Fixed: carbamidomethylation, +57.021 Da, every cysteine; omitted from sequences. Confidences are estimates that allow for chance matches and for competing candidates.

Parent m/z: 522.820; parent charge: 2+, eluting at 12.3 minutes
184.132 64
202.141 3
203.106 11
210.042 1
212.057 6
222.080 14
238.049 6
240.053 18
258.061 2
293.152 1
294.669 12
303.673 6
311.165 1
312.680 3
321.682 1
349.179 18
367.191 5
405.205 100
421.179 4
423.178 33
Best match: YKLISHKR
Match confidence: 60%
Fragment ions:
* 294.67 = b5-NH3++

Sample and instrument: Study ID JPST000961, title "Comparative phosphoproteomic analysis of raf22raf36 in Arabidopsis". The sample originates from Arabidopsis thaliana. The digesting enzyme was trypsin. The measurements were made on TripleTOF 5600.